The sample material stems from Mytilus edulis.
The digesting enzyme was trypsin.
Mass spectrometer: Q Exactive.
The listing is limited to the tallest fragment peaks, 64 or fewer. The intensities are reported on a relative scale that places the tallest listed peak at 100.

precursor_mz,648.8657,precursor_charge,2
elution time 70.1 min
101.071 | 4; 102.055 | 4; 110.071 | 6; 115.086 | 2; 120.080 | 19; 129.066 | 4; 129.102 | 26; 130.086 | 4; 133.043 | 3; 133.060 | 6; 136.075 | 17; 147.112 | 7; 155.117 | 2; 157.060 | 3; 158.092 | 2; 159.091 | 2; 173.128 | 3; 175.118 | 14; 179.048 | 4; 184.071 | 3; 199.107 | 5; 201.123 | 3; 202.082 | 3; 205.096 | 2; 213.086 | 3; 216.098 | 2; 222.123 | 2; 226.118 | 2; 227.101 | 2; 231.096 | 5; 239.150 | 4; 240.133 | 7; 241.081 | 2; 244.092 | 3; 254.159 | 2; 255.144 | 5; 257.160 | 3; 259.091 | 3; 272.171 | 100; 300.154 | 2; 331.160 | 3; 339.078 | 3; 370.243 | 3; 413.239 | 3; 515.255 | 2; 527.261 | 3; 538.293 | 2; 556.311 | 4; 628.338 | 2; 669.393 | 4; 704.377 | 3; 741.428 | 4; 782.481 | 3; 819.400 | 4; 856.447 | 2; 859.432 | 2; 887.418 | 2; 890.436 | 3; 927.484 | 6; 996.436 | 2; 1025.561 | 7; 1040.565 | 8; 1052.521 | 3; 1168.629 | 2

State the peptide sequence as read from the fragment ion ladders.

Precursor: m/z 648.8657; charge: 2+; neutral mass: 1295.717 Da.

y series, C-terminal residue first, counted from water plus a proton (19.018):
y1 175.118: +156.100 = R
y2 272.171: +97.053 = P
y(n) 515.255: +243.084 = a gap that could be D + Q, or E + N, or G + W
y(n) 628.338: +113.083 = L/I
y(n) 741.428: +113.090 = L/I
y(n) 856.447: +115.019 = D
y(n) 927.484: +71.037 = A
y(n) 1040.565: +113.081 = L/I
y(n) 1168.629: +128.064 = Q
From the final y ion to the whole peptide (MH+): 128.10 = K

b series (read from the N-terminus; start 1.007, a proton):
b2 257.160: +256.153 = a gap that could be K + Q
b3 370.243: +113.083 = L/I
b(n) 556.311: +186.068 = a gap that could be W, or A + D, or E + G
b(n) 669.393: +113.082 = L/I
b(n) 782.481: +113.088 = L/I
b(n) 1025.561: +243.080 = a gap that could be D + Q, or E + N
From the final b ion to the whole peptide (MH+ minus water): 253.15 = a gap that could be P + R

From these steps alone: KQLADLL[gap 243.080]PR. L stands for leucine or isoleucine, which have the same mass.

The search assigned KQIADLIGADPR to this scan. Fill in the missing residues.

243.080 Da is GAD, whose residues add up to 243.086.
Total: 1295.720 Da calculated, 1295.717 Da from the precursor.

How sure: 0.99
Peak labels: Imm-Q 101.07 | internal GA 129.07 | y1-NH3 158.09 | y1 175.12 | internal DP 213.09 | b2-H2O 239.15 | b2-NH3 240.13 | internal GAD 244.09 | y2-H2O 254.16 | y2-NH3 255.14 | b2 257.16 | y2 272.17 | internal IAD 300.15 | b3 370.24 | internal IADL 413.24 | y5 515.26 | b5-H2O 538.29 | b5 556.31 | y6 628.34 | b6 669.39 | y7 741.43 | b7 782.48 | y8 856.45 | y9 927.48 | b10 1025.56 | y10 1040.57 | y11 1168.63